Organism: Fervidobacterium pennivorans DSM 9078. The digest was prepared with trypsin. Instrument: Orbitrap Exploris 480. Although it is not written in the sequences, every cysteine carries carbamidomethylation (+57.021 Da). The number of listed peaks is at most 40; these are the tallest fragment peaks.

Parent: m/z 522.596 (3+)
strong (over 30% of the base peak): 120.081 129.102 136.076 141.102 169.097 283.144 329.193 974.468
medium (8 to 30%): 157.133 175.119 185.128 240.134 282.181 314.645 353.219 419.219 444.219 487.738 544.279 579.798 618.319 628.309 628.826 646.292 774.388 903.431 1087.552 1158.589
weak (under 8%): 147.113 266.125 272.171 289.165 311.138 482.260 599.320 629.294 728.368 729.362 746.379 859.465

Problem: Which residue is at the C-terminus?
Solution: Arginine [R].

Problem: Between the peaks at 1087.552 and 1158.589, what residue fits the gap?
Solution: With a residue mass of 71.037, alanine (A) matches the gap of 71.037.

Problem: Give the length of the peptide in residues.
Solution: The peptide is 13 residues long.

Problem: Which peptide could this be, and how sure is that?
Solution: FYPALAEKW[+15.9949]DGPR (high)

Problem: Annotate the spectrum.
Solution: 175.119: y1 +R, 272.171: y2 +P, 329.193: y3 +G, 444.219: y4 +D, 646.292: y5 +W[+15.9949], 774.388: y6 +K, 903.431: y7 +E, 974.468: y8 +A, 487.738: y8++, 1087.552: y9 +L, 544.279: y9++, 1158.589: y10 +A, 579.798: y10++, 419.219: y11+++ +P, 311.138: b2 +FY, 314.645: y5-H2O++, 283.144: a2, 141.102: int. PA-CO, 157.133: int. AL-CO, 169.097: int. PA, 185.128: int. AL, 282.181: int. PAL, 353.219: int. PALA, 482.260: int. PALAE, 120.081: Imm-F, 136.076: Imm-Y